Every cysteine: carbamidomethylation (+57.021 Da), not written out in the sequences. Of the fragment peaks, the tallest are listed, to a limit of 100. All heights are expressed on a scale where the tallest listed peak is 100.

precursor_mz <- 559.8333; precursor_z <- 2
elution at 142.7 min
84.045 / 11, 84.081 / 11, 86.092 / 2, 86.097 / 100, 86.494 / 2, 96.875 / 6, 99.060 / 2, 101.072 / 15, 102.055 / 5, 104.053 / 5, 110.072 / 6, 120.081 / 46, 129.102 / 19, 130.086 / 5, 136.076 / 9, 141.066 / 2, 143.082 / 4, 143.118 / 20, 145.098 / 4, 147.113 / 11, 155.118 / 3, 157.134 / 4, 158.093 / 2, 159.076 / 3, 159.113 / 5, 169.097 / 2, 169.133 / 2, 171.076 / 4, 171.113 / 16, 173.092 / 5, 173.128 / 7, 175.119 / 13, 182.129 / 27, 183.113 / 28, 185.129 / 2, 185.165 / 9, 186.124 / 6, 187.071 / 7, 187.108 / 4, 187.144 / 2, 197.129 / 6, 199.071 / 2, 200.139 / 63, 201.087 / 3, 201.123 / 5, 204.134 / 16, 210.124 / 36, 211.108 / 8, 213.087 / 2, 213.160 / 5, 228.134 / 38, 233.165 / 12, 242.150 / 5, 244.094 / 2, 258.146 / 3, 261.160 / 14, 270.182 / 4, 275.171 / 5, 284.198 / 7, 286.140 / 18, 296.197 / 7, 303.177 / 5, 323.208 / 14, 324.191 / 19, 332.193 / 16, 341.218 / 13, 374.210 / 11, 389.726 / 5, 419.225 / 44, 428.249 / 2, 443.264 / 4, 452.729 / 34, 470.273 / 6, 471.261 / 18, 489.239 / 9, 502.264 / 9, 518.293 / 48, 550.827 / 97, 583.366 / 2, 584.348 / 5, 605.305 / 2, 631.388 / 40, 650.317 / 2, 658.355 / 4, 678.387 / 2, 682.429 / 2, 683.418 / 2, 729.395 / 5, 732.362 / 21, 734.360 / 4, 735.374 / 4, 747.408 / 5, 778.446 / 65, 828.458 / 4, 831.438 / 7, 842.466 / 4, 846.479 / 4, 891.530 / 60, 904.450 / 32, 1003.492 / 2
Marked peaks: y1 +K at 147.113, y2 +G at 204.134, y3 +A at 275.171, y4 +G at 332.193, y5 +S at 419.225, y6 +V at 518.293, y8 +FL at 778.446, y8 2+ at 389.726, y9 +I at 891.530, b2 +QV at 228.134, b3 +I at 341.218, y1-H2O at 129.102, y1-NH3 at 130.086, y2-H2O at 186.124, y2-NH3 at 187.108, y3-NH3 at 258.146, b2-H2O at 210.124, b2-NH3 at 211.108, b3-H2O at 323.208, b3-NH3 at 324.191, b4-H2O at 470.273, b4-NH3 at 471.261, b5-H2O at 583.366, b5-NH3 at 584.348, b6-H2O at 682.429, b6-NH3 at 683.418, a1 at 101.072, a2 at 200.139, prec-H2O 2+ at 550.827, int(VI-CO) at 185.165, int(VI) at 213.160, int(IF-CO) at 233.165, int(IF) at 261.160, imm. Q-NH3 at 84.045, imm. K-NH3 at 84.081, imm. L/I at 86.097, imm. F at 120.081
Top hit: QVIFLVSGAGK
Estimated confidence: very high
Monoisotopic mass: 1117.6495 Da
Mass error: +2.2 ppm
Order taken from the database: Q1-V2, F4-L5

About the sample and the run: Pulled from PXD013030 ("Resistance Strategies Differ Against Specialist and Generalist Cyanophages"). Recorded for this sample: organism: Synechococcus; treatment: cyanophage infection. The peptides come from proteins digested with trypsin. Spectra from Q Exactive, fragmentation method HCD.